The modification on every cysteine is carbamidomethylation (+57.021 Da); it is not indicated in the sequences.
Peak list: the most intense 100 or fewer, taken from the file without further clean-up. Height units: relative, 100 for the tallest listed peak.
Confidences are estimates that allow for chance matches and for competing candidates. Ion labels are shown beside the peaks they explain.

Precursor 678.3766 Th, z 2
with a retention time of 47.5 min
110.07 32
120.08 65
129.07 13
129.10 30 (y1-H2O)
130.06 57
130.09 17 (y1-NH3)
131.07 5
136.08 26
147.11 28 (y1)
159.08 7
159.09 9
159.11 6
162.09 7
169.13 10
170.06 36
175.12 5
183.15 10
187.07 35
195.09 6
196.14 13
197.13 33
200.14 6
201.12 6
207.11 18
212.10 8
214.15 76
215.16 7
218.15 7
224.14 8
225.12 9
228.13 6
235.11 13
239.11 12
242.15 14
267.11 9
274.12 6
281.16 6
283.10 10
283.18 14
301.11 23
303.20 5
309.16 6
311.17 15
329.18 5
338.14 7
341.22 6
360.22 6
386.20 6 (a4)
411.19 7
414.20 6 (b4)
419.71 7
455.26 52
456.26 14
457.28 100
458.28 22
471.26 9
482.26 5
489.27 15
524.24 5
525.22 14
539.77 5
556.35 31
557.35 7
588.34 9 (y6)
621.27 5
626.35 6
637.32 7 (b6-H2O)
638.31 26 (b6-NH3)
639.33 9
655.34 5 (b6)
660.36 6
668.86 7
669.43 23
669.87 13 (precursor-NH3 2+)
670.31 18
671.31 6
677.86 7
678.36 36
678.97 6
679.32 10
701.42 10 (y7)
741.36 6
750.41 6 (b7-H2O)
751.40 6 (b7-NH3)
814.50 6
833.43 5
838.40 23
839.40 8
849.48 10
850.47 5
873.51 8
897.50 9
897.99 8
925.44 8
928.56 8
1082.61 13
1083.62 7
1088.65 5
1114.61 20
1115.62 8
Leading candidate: ENVALQLGLSPSK 55%; or SSSVKPVVDPAAAK 10%
More than one peptide fits the precursor and some of the fragments.
Observed mass: 1354.739 Da

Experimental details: Organisms in this study: Homo sapiens and Mus musculus. Cleavage enzyme: trypsin. Fragmentation was done with HCD.